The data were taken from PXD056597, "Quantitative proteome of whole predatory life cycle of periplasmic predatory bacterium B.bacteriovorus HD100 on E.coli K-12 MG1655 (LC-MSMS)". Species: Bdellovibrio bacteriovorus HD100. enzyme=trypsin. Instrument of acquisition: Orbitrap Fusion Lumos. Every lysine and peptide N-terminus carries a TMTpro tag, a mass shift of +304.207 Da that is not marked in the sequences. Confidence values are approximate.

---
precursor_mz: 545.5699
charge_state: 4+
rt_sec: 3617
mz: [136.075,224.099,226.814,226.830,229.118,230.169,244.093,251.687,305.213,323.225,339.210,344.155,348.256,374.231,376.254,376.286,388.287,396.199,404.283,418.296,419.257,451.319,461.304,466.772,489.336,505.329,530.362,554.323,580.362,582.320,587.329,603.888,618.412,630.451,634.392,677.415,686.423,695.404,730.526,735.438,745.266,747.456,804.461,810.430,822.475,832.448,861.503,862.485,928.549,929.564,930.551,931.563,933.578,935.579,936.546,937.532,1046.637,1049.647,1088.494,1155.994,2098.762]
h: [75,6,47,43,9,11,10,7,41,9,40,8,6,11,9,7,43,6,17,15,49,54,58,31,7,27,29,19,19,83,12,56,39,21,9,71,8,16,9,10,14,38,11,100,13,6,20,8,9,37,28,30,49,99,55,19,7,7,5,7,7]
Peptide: NYLDYPKPEK (0.99)
PTMs: only the fixed ones
Error: -0.1 ppm
Matched intensity: 39%
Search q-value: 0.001
Protein's organism: Bdellovibrio bacteriovorus
Order not shown by the fragments: P6-K7
Peak assignments:
m/z 810.430: b4
m/z 582.320: b2
m/z 136.075: immonium Y
m/z 677.415: y3
m/z 603.888: y5²⁺
m/z 451.319: y1
m/z 419.257: b1
m/z 305.213: cleaved tag
m/z 339.210: y3²⁺
m/z 580.362: y2
m/z 554.323: a2
m/z 695.404: b3